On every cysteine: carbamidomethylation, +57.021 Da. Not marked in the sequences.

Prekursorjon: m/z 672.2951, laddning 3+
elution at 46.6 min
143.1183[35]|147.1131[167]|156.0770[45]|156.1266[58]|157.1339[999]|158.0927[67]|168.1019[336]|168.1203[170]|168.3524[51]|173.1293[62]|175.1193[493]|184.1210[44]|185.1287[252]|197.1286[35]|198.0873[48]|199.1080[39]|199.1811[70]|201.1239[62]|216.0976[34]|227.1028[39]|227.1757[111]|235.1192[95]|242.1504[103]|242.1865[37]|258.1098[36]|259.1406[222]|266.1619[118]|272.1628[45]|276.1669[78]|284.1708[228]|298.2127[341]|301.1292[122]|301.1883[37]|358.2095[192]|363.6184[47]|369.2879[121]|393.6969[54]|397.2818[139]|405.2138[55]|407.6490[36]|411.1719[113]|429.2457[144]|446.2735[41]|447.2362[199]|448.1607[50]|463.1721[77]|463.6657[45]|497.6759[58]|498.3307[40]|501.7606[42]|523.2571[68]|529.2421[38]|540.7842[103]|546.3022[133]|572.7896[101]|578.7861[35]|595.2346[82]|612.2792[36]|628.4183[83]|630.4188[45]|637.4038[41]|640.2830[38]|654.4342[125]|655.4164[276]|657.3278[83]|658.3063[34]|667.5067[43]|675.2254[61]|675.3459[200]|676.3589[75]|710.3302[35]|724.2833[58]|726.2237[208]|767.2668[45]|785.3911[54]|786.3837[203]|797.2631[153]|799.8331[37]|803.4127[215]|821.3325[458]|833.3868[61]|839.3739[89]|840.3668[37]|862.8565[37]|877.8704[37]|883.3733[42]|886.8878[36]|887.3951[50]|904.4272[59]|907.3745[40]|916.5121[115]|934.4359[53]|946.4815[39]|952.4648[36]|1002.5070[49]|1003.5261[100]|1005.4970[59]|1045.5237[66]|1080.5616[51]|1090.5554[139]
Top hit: AIGSASEGAQSSLQEVYHK and an iron(III) ion in place of three protons (+52.911 Da), position not fixed by the fragments
Confidence: good
Other contenders: n/a
Source protein: Proteasome subunit alpha type-5 (PSMA5, P28066)
Protein's organism: Homo sapiens
Fragment ions: 147.1131 [y1]; 157.1339 [a2]; 185.1287 [b2]; 198.0873 [int. GSA-H2O]; 216.0976 [int. GSA]; 242.1504 [b3]; 266.1619 [y2-H2O]; 284.1708 [y2]; 393.6969 [y6-NH3++]; 447.2362 [y3]; 529.2421 [int. EVYH]; 546.3022 [y4]; 657.3278 [y5-H2O]; 675.3459 [y5]; 726.2237 [b8]; 785.3911 [y6-H2O]; 786.3837 [y6-NH3]; 797.2631 [b9]; 803.4127 [y6]; 907.3745 [y17-NH3++]; 1003.5261 [y8]; 1090.5554 [y9]

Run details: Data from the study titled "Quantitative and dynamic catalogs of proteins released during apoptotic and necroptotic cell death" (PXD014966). Sample organism: Homo sapiens. The sample: time: 3 h; method: label-free. The protease here was trypsin. The peptide ions were fragmented by HCD.